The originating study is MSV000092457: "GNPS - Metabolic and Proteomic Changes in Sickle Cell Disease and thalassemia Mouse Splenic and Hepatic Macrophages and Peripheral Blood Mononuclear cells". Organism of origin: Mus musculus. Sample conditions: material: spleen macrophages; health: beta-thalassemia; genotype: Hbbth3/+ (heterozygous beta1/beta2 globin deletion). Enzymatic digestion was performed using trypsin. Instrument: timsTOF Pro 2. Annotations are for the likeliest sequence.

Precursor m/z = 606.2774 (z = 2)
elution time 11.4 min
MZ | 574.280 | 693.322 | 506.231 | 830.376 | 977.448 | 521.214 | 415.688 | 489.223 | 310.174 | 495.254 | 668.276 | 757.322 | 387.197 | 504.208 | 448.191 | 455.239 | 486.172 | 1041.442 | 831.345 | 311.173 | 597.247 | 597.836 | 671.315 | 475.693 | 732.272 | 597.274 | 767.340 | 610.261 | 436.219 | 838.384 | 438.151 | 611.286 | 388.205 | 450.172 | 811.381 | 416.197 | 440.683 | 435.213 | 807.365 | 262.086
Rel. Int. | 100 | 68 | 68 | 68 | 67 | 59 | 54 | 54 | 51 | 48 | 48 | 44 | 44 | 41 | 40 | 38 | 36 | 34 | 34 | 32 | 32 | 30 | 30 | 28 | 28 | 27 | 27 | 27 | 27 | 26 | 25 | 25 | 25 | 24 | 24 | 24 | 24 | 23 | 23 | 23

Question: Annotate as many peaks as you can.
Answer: 310.174 [y2], 455.239 [b4], 495.254 [y4], 574.280 [precursor-CH4SO^2], 597.274 [precursor-H2O^2], 693.322 [y6-CH4SO], 757.322 [y6], 767.340 [b7-CH4SO], 830.376 [y7-CH4SO], 831.345 [b7], 838.384 [b8-CH4SO], 977.448 [y8-CH4SO], 1041.442 [y8]

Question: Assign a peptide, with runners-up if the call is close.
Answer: AVFHM[Oxidation]DNAYK
Certainty: 99%

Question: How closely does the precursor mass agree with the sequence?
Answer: From the calculated m/z, 606.2793, an error of -3.2 ppm follows.

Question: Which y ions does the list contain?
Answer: y2, y4, y6 and y8.

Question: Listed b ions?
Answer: b4 and b7.